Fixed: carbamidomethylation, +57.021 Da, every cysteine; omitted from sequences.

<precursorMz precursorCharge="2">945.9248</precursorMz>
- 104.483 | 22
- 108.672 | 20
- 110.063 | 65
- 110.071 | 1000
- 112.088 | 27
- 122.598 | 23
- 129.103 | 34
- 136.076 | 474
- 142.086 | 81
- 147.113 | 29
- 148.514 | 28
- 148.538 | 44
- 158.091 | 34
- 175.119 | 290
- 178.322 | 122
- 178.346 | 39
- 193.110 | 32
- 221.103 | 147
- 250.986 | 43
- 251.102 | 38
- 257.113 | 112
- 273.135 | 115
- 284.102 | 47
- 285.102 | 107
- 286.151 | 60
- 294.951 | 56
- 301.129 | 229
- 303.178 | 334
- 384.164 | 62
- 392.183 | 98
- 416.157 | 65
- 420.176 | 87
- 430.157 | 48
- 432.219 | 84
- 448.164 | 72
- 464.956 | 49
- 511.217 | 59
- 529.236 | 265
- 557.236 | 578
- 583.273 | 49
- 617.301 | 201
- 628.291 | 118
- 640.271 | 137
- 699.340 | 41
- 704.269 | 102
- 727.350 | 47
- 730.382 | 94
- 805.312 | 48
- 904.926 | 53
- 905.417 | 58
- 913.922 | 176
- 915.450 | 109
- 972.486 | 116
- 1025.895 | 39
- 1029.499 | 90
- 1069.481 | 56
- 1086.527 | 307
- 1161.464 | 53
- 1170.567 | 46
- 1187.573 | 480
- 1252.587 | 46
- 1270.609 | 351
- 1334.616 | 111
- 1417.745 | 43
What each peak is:
- Imm-H, 110.07
- Imm-R-NH3, 112.09
- Imm-Y, 136.08
- b1, 142.09
- y1-NH3, 158.09
- y1, 175.12
- b2, 257.11
- internal YH-CO, 273.14
- internal HM(ox), 285.10
- y2-NH3, 286.15
- internal YH, 301.13
- y2, 303.18
- a3, 392.18
- internal DYH, 416.16
- b3, 420.18
- y3, 432.22
- internal YHM(ox), 448.16
- a4, 529.24
- b4, 557.24
- y5, 617.30
- b5-CH4SO, 640.27
- b5, 704.27
- y6, 730.38
- b6, 805.31
- prec-CH4SO^2, 913.92
- y9, 972.49
- y10, 1029.50
- y11, 1086.53
- b11, 1161.46
- y12, 1187.57
- y13-CH4SO, 1270.61
- y13, 1334.62
Assignment: (ac)-VDYHM(ox)TGGGGQLGQEQR [0.99]
PTMs: acetylation on the N-terminus and oxidation on M5
Formula: C77H119N25O29S
Precursor error: +1.3 ppm
Intensity explained: 79%
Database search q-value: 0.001

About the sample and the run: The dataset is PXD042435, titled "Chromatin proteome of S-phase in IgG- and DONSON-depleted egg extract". Taxon: Xenopus laevis. Conditions of this sample: material: egg extract replicating chromatin; fraction: band 06. The digest was prepared with trypsin. Instrument = Orbitrap Fusion Lumos.